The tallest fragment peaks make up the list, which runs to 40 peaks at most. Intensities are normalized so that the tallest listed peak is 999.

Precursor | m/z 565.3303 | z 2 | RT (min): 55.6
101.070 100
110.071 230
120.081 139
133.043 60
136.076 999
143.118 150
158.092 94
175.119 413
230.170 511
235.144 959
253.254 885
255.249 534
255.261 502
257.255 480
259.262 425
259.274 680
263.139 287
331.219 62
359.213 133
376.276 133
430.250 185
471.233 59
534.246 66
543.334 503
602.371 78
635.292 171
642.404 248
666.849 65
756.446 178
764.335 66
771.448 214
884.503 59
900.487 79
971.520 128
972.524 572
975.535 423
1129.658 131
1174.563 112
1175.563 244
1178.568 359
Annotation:
175.119: y1 +R
771.448: y7
359.213: b1 +(tmt)-E
430.250: b2 +A
543.334: b3 +L
642.404: b4 +V
756.446: b5 +N
884.503: b6 +Q
158.092: y1-NH3
471.233: y4-NH3
331.219: a1
1129.658: precursor
101.070: imm(Q)
230.170: cleaved tag
Rank 1: (tmt)-EALVNQAR - 0.99
Modified residues: a TMT 6/10/11-plex tag on the N-terminus
Elemental formula: C45[13C]4H85N14[15N]O15
Calculated monoisotopic mass: 1128.6454 Da
Explained intensity: 25%
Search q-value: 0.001
From protein: NADH dehydrogenase [ubiquinone] 1 alpha subcomplex subunit 6 (MGAL_10B010679, A0A8B6BYB8)
Position in protein: 245-252
Protein's organism: Mytilus galloprovincialis
Measured neutral mass: 1128.646 Da
Residues whose order the peaks leave open: none

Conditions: Material from Mytilus galloprovincialis was analysed. The sample: run type: fraction series; material: hemocytes; tmt mix: 5 control and 5 Vibrio splendidus infected pools; fraction: high pH fraction 3. enzyme=trypsin. Data acquired on LTQ Orbitrap Elite.